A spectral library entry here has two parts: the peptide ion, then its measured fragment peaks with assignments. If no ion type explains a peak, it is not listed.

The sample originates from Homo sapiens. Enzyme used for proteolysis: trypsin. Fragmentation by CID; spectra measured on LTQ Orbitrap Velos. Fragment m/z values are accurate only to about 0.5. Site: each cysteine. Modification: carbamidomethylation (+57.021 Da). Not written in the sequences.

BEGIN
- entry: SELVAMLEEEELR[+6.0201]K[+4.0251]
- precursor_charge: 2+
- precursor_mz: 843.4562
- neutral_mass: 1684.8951
peak_mz:330.22 | rel:28 | assignment:b3
peak_mz:482.20 | rel:20 | assignment:b5-H2O
peak_mz:500.21 | rel:14 | assignment:b5
peak_mz:555.27 | rel:12 | assignment:y4
peak_mz:613.26 | rel:16 | assignment:b6-H2O
peak_mz:678.92 | rel:40 | assignment:y11++
peak_mz:684.33 | rel:30 | assignment:y5
peak_mz:735.41 | rel:30 | assignment:y12++
peak_mz:795.40 | rel:13 | assignment:y6-H2O
peak_mz:813.41 | rel:63 | assignment:y6
peak_mz:814.44 | rel:30 | assignment:y6 isotope
peak_mz:924.39 | rel:26 | assignment:y7-H2O
peak_mz:942.42 | rel:100 | assignment:y7
peak_mz:943.43 | rel:43 | assignment:y7 isotope
peak_mz:1055.49 | rel:93 | assignment:y8
peak_mz:1056.46 | rel:49 | assignment:y8 isotope
peak_mz:1186.49 | rel:70 | assignment:y9
peak_mz:1187.49 | rel:44 | assignment:y9 isotope
peak_mz:1257.57 | rel:88 | assignment:y10
peak_mz:1258.55 | rel:62 | assignment:y10 isotope
peak_mz:1356.59 | rel:19 | assignment:y11
peak_mz:1357.65 | rel:16 | assignment:y11 isotope
END
Match probability: 99%

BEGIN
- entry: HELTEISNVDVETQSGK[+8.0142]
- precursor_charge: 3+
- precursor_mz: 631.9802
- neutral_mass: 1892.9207
peak_mz:512.29 | rel:62 | assignment:b9++
peak_mz:528.15 | rel:37 | assignment:y5
peak_mz:586.42 | rel:31 | assignment:y11++
peak_mz:657.26 | rel:57 | assignment:y6
peak_mz:684.11 | rel:23 | assignment:b12++
peak_mz:723.38 | rel:55 | assignment:b6
peak_mz:724.47 | rel:30 | assignment:b6 isotope
peak_mz:734.47 | rel:35 | assignment:b13++
peak_mz:798.64 | rel:28 | assignment:b14++
peak_mz:810.50 | rel:25 | assignment:b7
peak_mz:871.39 | rel:100 | assignment:y8
peak_mz:872.38 | rel:58 | assignment:y8 isotope
peak_mz:924.47 | rel:59 | assignment:b8
peak_mz:925.35 | rel:23 | assignment:b8 isotope
END
Match probability: 99%

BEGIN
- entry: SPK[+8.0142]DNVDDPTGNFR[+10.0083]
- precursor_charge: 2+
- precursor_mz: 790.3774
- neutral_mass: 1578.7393
peak_mz:631.32 | rel:4 | assignment:b6-H2O
peak_mz:649.27 | rel:6 | assignment:b6
peak_mz:683.31 | rel:7 | assignment:y6-H2O
peak_mz:701.34 | rel:100 | assignment:y6
peak_mz:702.32 | rel:24 | assignment:y6 isotope
peak_mz:747.08 | rel:8 | assignment:y13++
peak_mz:764.38 | rel:7 | assignment:b7
peak_mz:816.33 | rel:13 | assignment:y7
peak_mz:817.36 | rel:5 | assignment:y7 isotope
peak_mz:861.44 | rel:4 | assignment:b8-H2O
peak_mz:879.37 | rel:21 | assignment:b8
peak_mz:880.31 | rel:8 | assignment:b8 isotope
peak_mz:931.37 | rel:17 | assignment:y8
peak_mz:932.36 | rel:7 | assignment:y8 isotope
peak_mz:1030.38 | rel:5 | assignment:y9
peak_mz:1031.47 | rel:3 | assignment:y9 isotope
peak_mz:1144.44 | rel:8 | assignment:y10
peak_mz:1145.47 | rel:5 | assignment:y10 isotope
peak_mz:1259.48 | rel:11 | assignment:y11
peak_mz:1260.45 | rel:6 | assignment:y11 isotope
END
Match probability: 99%